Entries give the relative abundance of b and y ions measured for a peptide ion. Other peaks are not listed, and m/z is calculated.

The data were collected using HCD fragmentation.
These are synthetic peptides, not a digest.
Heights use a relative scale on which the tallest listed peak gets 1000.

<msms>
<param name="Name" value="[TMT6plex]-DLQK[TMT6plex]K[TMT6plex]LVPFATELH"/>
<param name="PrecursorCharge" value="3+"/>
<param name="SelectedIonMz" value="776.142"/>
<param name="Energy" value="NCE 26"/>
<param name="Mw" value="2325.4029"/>
<msms>
  <pt mz="156.077" intensity="1000" label="y1+"/>
  <pt mz="269.161" intensity="270" label="y2+"/>
  <pt mz="345.197" intensity="50" label="b1+"/>
  <pt mz="398.203" intensity="40" label="y3+"/>
  <pt mz="458.281" intensity="10" label="b2+"/>
  <pt mz="472.302" intensity="20" label="b4++"/>
  <pt mz="499.251" intensity="40" label="y4+"/>
  <pt mz="570.288" intensity="20" label="y5+"/>
  <pt mz="650.931" intensity="50" label="b5++"/>
  <pt mz="707.473" intensity="110" label="b6++"/>
  <pt mz="757.008" intensity="650" label="b7++"/>
  <pt mz="814.409" intensity="140" label="y7+"/>
  <pt mz="879.068" intensity="60" label="b9++"/>
  <pt mz="913.478" intensity="10" label="y8+"/>
  <pt mz="914.587" intensity="80" label="b10++"/>
  <pt mz="943.598" intensity="10" label="b4+"/>
  <pt mz="965.111" intensity="50" label="b11++"/>
  <pt mz="991.614" intensity="30" label="y13++"/>
  <pt mz="1029.632" intensity="520" label="b12++"/>
  <pt mz="1086.174" intensity="660" label="b13++"/>
  <pt mz="1513.008" intensity="20" label="b7+"/>
</msms>
</msms>

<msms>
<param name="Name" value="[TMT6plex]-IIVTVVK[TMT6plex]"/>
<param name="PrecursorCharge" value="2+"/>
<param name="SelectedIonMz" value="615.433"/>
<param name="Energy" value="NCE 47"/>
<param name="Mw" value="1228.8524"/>
<msms>
  <pt mz="343.254" intensity="1000" label="b1+"/>
  <pt mz="376.276" intensity="660" label="y1+"/>
  <pt mz="456.338" intensity="580" label="b2+"/>
  <pt mz="475.344" intensity="320" label="y2+"/>
  <pt mz="555.407" intensity="290" label="b3+"/>
  <pt mz="574.413" intensity="130" label="y3+"/>
  <pt mz="656.454" intensity="210" label="b4+"/>
  <pt mz="675.460" intensity="170" label="y4+"/>
  <pt mz="755.523" intensity="50" label="b5+"/>
  <pt mz="774.529" intensity="90" label="y5+"/>
  <pt mz="854.591" intensity="20" label="b6+"/>
  <pt mz="887.613" intensity="50" label="y6+"/>
</msms>
</msms>

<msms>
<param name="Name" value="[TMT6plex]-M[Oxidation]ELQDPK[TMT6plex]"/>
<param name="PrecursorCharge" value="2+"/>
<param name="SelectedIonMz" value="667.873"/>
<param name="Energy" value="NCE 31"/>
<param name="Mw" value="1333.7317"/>
<msms>
  <pt mz="376.276" intensity="20" label="y1+"/>
  <pt mz="377.206" intensity="20" label="b1+"/>
  <pt mz="473.328" intensity="1000" label="y2+"/>
  <pt mz="506.248" intensity="30" label="b2+"/>
  <pt mz="588.355" intensity="30" label="y3+"/>
  <pt mz="619.332" intensity="20" label="b3+"/>
  <pt mz="716.414" intensity="20" label="y4+"/>
  <pt mz="747.391" intensity="20" label="b4+"/>
  <pt mz="829.498" intensity="20" label="y5+"/>
  <pt mz="862.418" intensity="390" label="b5+"/>
  <pt mz="958.541" intensity="30" label="y6+"/>
</msms>
</msms>

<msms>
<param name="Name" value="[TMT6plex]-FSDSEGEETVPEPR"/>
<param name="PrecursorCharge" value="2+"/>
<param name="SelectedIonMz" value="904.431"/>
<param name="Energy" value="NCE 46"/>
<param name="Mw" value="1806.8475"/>
<msms>
  <pt mz="175.119" intensity="540" label="y1+"/>
  <pt mz="272.172" intensity="1000" label="y2+"/>
  <pt mz="377.239" intensity="190" label="b1+"/>
  <pt mz="464.271" intensity="90" label="b2+"/>
  <pt mz="498.267" intensity="140" label="y4+"/>
  <pt mz="579.298" intensity="380" label="b3+"/>
  <pt mz="597.336" intensity="40" label="y5+"/>
  <pt mz="666.330" intensity="100" label="b4+"/>
  <pt mz="698.383" intensity="40" label="y6+"/>
  <pt mz="795.372" intensity="110" label="b5+"/>
  <pt mz="827.426" intensity="30" label="y7+"/>
  <pt mz="852.394" intensity="110" label="b6+"/>
  <pt mz="981.436" intensity="110" label="b7+"/>
  <pt mz="1013.490" intensity="30" label="y9+"/>
  <pt mz="1110.479" intensity="70" label="b8+"/>
  <pt mz="1211.526" intensity="20" label="b9+"/>
  <pt mz="1229.564" intensity="30" label="y11+"/>
</msms>
</msms>

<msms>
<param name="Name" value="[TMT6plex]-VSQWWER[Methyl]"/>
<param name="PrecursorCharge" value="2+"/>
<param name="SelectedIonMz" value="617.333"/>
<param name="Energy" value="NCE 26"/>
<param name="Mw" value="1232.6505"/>
<msms>
  <pt mz="189.135" intensity="1000" label="y1+"/>
  <pt mz="318.177" intensity="40" label="y2+"/>
  <pt mz="329.239" intensity="440" label="b1+"/>
  <pt mz="416.271" intensity="80" label="b2+"/>
  <pt mz="504.257" intensity="60" label="y3+"/>
  <pt mz="544.329" intensity="180" label="b3+"/>
  <pt mz="690.336" intensity="80" label="y4+"/>
  <pt mz="730.409" intensity="310" label="b4+"/>
  <pt mz="818.394" intensity="50" label="y5+"/>
  <pt mz="905.426" intensity="360" label="y6+"/>
  <pt mz="916.488" intensity="190" label="b5+"/>
  <pt mz="1045.530" intensity="440" label="b6+"/>
</msms>
</msms>

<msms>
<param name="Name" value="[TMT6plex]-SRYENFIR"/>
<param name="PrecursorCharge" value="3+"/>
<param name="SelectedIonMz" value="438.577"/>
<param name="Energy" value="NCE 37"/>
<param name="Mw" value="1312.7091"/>
<msms>
  <pt mz="175.119" intensity="1000" label="y1+"/>
  <pt mz="237.155" intensity="210" label="b2++"/>
  <pt mz="288.203" intensity="270" label="y2+"/>
  <pt mz="317.202" intensity="100" label="b1+"/>
  <pt mz="383.208" intensity="270" label="b4++"/>
  <pt mz="421.214" intensity="30" label="y6++"/>
  <pt mz="435.271" intensity="350" label="y3+"/>
  <pt mz="440.230" intensity="910" label="b5++"/>
  <pt mz="499.264" intensity="120" label="y7++"/>
  <pt mz="513.764" intensity="360" label="b6++"/>
  <pt mz="549.314" intensity="590" label="y4+"/>
  <pt mz="570.306" intensity="150" label="b7++"/>
  <pt mz="678.357" intensity="320" label="y5+"/>
  <pt mz="765.409" intensity="60" label="b4+"/>
  <pt mz="841.420" intensity="390" label="y6+"/>
  <pt mz="879.452" intensity="220" label="b5+"/>
  <pt mz="1026.521" intensity="50" label="b6+"/>
</msms>
</msms>

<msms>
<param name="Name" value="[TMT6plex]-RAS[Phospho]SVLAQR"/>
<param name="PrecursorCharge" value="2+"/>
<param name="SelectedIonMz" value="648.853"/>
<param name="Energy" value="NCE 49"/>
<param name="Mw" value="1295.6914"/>
<msms>
  <pt mz="175.119" intensity="1000" label="y1+"/>
  <pt mz="293.687" intensity="30" label="y5++"/>
  <pt mz="303.178" intensity="100" label="y2+"/>
  <pt mz="374.215" intensity="120" label="y3+"/>
  <pt mz="386.271" intensity="250" label="b1+"/>
  <pt mz="457.308" intensity="50" label="b2+"/>
  <pt mz="487.299" intensity="80" label="y4+"/>
  <pt mz="586.367" intensity="80" label="y5+"/>
  <pt mz="673.399" intensity="80" label="y6+"/>
</msms>
</msms>

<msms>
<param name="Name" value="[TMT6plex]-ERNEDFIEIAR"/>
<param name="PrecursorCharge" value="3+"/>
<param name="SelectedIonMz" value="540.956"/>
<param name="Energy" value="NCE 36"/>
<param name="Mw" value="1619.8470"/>
<msms>
  <pt mz="175.119" intensity="358" label="y1+"/>
  <pt mz="246.156" intensity="57" label="y2+"/>
  <pt mz="258.161" intensity="94" label="b2++"/>
  <pt mz="301.187" intensity="57" label="y5++"/>
  <pt mz="315.182" intensity="57" label="b3++"/>
  <pt mz="359.240" intensity="189" label="y3+"/>
  <pt mz="379.703" intensity="113" label="b4++"/>
  <pt mz="437.217" intensity="1000" label="b5++"/>
  <pt mz="488.283" intensity="340" label="y4+"/>
  <pt mz="496.756" intensity="19" label="y8++"/>
  <pt mz="510.751" intensity="226" label="b6++"/>
  <pt mz="567.293" intensity="208" label="b7++"/>
  <pt mz="601.367" intensity="208" label="y5+"/>
  <pt mz="631.814" intensity="773" label="b8++"/>
  <pt mz="688.356" intensity="132" label="b9++"/>
  <pt mz="723.875" intensity="94" label="b10++"/>
  <pt mz="748.435" intensity="415" label="y6+"/>
  <pt mz="758.399" intensity="19" label="b4+"/>
  <pt mz="863.462" intensity="113" label="y7+"/>
  <pt mz="873.426" intensity="38" label="b5+"/>
  <pt mz="992.505" intensity="38" label="y8+"/>
  <pt mz="1020.495" intensity="38" label="b6+"/>
  <pt mz="1106.548" intensity="38" label="y9+"/>
  <pt mz="1262.649" intensity="57" label="y10+"/>
</msms>
</msms>

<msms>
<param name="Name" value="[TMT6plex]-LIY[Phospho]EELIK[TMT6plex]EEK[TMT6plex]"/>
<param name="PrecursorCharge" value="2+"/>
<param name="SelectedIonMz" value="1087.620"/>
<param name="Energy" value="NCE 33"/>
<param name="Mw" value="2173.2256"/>
<msms>
  <pt mz="343.254" intensity="1000" label="b1+"/>
  <pt mz="376.276" intensity="870" label="y1+"/>
  <pt mz="456.338" intensity="430" label="b2+"/>
  <pt mz="505.318" intensity="470" label="y2+"/>
  <pt mz="634.361" intensity="380" label="y3+"/>
  <pt mz="828.411" intensity="190" label="b4+"/>
  <pt mz="899.986" intensity="230" label="b10++"/>
  <pt mz="916.497" intensity="370" label="y10++"/>
  <pt mz="957.453" intensity="340" label="b5+"/>
  <pt mz="991.619" intensity="760" label="y4+"/>
  <pt mz="1070.537" intensity="410" label="b6+"/>
  <pt mz="1104.703" intensity="400" label="y5+"/>
  <pt mz="1217.787" intensity="250" label="y6+"/>
  <pt mz="1718.902" intensity="190" label="y9+"/>
  <pt mz="1798.964" intensity="160" label="b10+"/>
</msms>
</msms>

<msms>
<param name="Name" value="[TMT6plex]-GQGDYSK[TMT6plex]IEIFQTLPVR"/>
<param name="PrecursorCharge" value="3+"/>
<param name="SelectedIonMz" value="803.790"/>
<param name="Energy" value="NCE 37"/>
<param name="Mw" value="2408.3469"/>
<msms>
  <pt mz="175.119" intensity="890" label="y1+"/>
  <pt mz="274.187" intensity="30" label="y2+"/>
  <pt mz="287.192" intensity="650" label="b1+"/>
  <pt mz="371.240" intensity="400" label="y3+"/>
  <pt mz="415.250" intensity="230" label="b2+"/>
  <pt mz="472.272" intensity="150" label="b3+"/>
  <pt mz="484.324" intensity="210" label="y4+"/>
  <pt mz="585.372" intensity="90" label="y5+"/>
  <pt mz="587.299" intensity="1000" label="b4+"/>
  <pt mz="597.830" intensity="460" label="b7++"/>
  <pt mz="608.358" intensity="60" label="y10++"/>
  <pt mz="654.372" intensity="320" label="b8++"/>
  <pt mz="713.430" intensity="120" label="y6+"/>
  <pt mz="718.893" intensity="910" label="b9++"/>
  <pt mz="750.362" intensity="180" label="b5+"/>
  <pt mz="775.435" intensity="480" label="b10++"/>
  <pt mz="830.503" intensity="50" label="y12++"/>
  <pt mz="837.394" intensity="210" label="b6+"/>
  <pt mz="848.969" intensity="220" label="b11++"/>
  <pt mz="860.499" intensity="250" label="y7+"/>
  <pt mz="912.035" intensity="120" label="y13++"/>
  <pt mz="912.998" intensity="250" label="b12++"/>
  <pt mz="963.522" intensity="120" label="b13++"/>
  <pt mz="973.583" intensity="320" label="y8+"/>
  <pt mz="1068.591" intensity="30" label="b15++"/>
  <pt mz="1102.625" intensity="290" label="y9+"/>
  <pt mz="1118.125" intensity="80" label="b16++"/>
  <pt mz="1215.710" intensity="190" label="y10+"/>
</msms>
</msms>

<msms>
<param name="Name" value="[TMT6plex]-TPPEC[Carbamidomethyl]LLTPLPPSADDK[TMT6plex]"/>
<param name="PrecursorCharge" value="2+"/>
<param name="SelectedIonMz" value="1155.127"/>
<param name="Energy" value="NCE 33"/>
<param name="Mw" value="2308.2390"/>
<msms>
  <pt mz="331.218" intensity="500" label="b1+"/>
  <pt mz="376.276" intensity="560" label="y1+"/>
  <pt mz="428.271" intensity="10" label="b2+"/>
  <pt mz="491.303" intensity="340" label="y2+"/>
  <pt mz="606.330" intensity="80" label="y3+"/>
  <pt mz="654.366" intensity="100" label="b4+"/>
  <pt mz="677.367" intensity="50" label="y4+"/>
  <pt mz="764.399" intensity="40" label="y5+"/>
  <pt mz="814.397" intensity="80" label="b5+"/>
  <pt mz="861.452" intensity="100" label="y6+"/>
  <pt mz="927.481" intensity="130" label="b6+"/>
  <pt mz="941.495" intensity="20" label="y15++"/>
  <pt mz="958.504" intensity="1000" label="y7+"/>
  <pt mz="990.021" intensity="940" label="y16++"/>
  <pt mz="1040.565" intensity="220" label="b7+"/>
  <pt mz="1071.588" intensity="40" label="y8+"/>
  <pt mz="1141.612" intensity="310" label="b8+"/>
  <pt mz="1168.641" intensity="510" label="y9+"/>
  <pt mz="1238.665" intensity="10" label="b9+"/>
  <pt mz="1269.689" intensity="150" label="y10+"/>
  <pt mz="1351.749" intensity="180" label="b10+"/>
  <pt mz="1382.773" intensity="50" label="y11+"/>
  <pt mz="1495.857" intensity="20" label="y12+"/>
  <pt mz="1979.036" intensity="10" label="y16+"/>
</msms>
</msms>

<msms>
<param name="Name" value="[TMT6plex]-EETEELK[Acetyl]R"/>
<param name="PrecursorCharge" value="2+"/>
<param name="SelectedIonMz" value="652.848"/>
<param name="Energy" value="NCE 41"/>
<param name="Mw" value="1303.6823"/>
<msms>
  <pt mz="175.119" intensity="1000" label="y1+"/>
  <pt mz="345.224" intensity="90" label="y2+"/>
  <pt mz="359.213" intensity="280" label="b1+"/>
  <pt mz="458.309" intensity="210" label="y3+"/>
  <pt mz="488.255" intensity="200" label="b2+"/>
  <pt mz="587.351" intensity="110" label="y4+"/>
  <pt mz="589.303" intensity="110" label="b3+"/>
  <pt mz="716.394" intensity="20" label="y5+"/>
  <pt mz="718.346" intensity="200" label="b4+"/>
  <pt mz="817.441" intensity="60" label="y6+"/>
  <pt mz="847.388" intensity="300" label="b5+"/>
  <pt mz="946.484" intensity="30" label="y7+"/>
  <pt mz="960.472" intensity="90" label="b6+"/>
</msms>
</msms>

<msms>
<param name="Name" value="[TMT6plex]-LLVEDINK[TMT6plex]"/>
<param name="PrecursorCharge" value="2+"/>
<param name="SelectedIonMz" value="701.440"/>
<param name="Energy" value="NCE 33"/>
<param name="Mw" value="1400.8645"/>
<msms>
  <pt mz="343.254" intensity="910" label="b1+"/>
  <pt mz="376.276" intensity="380" label="y1+"/>
  <pt mz="456.338" intensity="920" label="b2+"/>
  <pt mz="490.319" intensity="360" label="y2+"/>
  <pt mz="555.407" intensity="700" label="b3+"/>
  <pt mz="603.403" intensity="1000" label="y3+"/>
  <pt mz="684.449" intensity="370" label="b4+"/>
  <pt mz="718.430" intensity="440" label="y4+"/>
  <pt mz="799.476" intensity="870" label="b5+"/>
  <pt mz="847.472" intensity="850" label="y5+"/>
  <pt mz="912.560" intensity="120" label="b6+"/>
  <pt mz="946.541" intensity="460" label="y6+"/>
  <pt mz="1026.603" intensity="110" label="b7+"/>
  <pt mz="1059.625" intensity="430" label="y7+"/>
</msms>
</msms>

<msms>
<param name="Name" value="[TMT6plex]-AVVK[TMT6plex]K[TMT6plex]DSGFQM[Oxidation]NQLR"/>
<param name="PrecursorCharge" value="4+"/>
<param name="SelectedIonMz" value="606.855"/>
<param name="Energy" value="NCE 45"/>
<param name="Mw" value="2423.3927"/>
<msms>
  <pt mz="175.119" intensity="1000" label="y1+"/>
  <pt mz="288.203" intensity="130" label="y2+"/>
  <pt mz="301.207" intensity="510" label="b1+"/>
  <pt mz="400.276" intensity="430" label="b2+"/>
  <pt mz="416.262" intensity="60" label="y3+"/>
  <pt mz="428.805" intensity="90" label="b4++"/>
  <pt mz="443.634" intensity="590" label="b6+++"/>
  <pt mz="472.645" intensity="70" label="b7+++"/>
  <pt mz="491.652" intensity="340" label="b8+++"/>
  <pt mz="499.344" intensity="190" label="b3+"/>
  <pt mz="530.305" intensity="190" label="y4+"/>
  <pt mz="540.674" intensity="270" label="b9+++"/>
  <pt mz="583.361" intensity="370" label="b10+++"/>
  <pt mz="664.947" intensity="90" label="b6++"/>
  <pt mz="670.387" intensity="30" label="b12+++"/>
  <pt mz="810.508" intensity="60" label="b9++"/>
</msms>
</msms>